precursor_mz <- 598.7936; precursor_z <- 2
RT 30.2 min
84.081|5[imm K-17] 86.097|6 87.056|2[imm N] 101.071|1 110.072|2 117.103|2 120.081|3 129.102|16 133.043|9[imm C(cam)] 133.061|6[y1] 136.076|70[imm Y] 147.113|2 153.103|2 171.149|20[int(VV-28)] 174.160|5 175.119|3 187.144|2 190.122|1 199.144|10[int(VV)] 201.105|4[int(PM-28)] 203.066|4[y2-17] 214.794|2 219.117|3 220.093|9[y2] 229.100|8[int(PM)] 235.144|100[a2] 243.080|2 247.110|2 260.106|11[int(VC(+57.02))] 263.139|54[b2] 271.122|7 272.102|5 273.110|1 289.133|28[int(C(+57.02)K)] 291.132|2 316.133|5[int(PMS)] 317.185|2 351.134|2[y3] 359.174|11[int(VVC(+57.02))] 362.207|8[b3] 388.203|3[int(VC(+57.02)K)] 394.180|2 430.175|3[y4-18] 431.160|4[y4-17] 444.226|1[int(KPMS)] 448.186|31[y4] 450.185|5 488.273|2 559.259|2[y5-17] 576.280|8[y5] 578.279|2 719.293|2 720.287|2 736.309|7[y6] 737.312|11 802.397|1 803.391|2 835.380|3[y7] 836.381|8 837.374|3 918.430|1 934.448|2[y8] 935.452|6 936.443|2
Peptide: YVVVC(+57.02)KPMSN (99%)
Chemical formula: C52H85N13O15S2
Intensity explained: 78%
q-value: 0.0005
Observed mass: 1195.573 Da
Specificity: one end was not made by the enzyme

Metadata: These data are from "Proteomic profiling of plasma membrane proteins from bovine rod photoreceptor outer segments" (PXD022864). The study's record names Bos taurus and Mus musculus. Sample details: material: retina serial section; section number: 1. Peptides were generated by digestion with trypsin. Acquisition details: instrument Q Exactive HF, fragmentation HCD.